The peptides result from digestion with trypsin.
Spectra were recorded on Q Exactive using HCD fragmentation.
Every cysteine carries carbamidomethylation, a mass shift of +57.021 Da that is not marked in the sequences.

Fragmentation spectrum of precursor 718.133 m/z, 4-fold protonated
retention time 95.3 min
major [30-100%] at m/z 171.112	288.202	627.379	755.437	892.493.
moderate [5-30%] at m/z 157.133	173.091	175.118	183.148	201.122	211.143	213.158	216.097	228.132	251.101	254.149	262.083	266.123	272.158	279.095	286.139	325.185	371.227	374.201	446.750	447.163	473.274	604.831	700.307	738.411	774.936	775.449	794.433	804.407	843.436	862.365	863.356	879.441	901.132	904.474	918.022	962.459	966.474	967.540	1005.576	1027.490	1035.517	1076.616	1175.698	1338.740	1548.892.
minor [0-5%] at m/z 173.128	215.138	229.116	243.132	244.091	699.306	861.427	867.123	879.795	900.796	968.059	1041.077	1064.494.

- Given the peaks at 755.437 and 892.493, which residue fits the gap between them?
  The gap equals 137.056 and corresponds to histidine (H), which has a residue mass of 137.059.

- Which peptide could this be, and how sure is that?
  AVTAM(+15.99)NGQM(+15.99)VGTKPIYVALHQPIEIR
Chance of being right: 99%

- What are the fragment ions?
  627.379 (y5); 171.112 (b2); 288.202 (y2); 892.493 (y7); 755.437 (y6); 175.118 (y1); 1076.616 (y9); 254.149 (b3-H2O); 173.091 (int(TA)); 1548.892 (y13); 272.158 (b3); 1005.576 (y8); 918.022 (y16++); 201.122 (int(VT)); 325.185 (b4-H2O); 262.083 (int(M(+15.99)N)); 774.936 (y13++); 738.411 (y6-NH3); 183.148 (int(PI-CO)); 266.123 (int(HQ)); 211.143 (int(PI)); 446.750 (y7++); 447.163 (int(M(+15.99)NGQ)); 1338.740 (y11); 473.274 (int(PIYV)); 1041.077 (y18++); 173.128 (int(VT-CO)); 243.132 (int(IE)); 215.138 (int(IE-CO))

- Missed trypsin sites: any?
  Zero.

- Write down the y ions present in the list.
  y1, y2, y5, y6, y7, y8, y9, y11, y13, y16 and y18.

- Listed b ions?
  b2 and b3.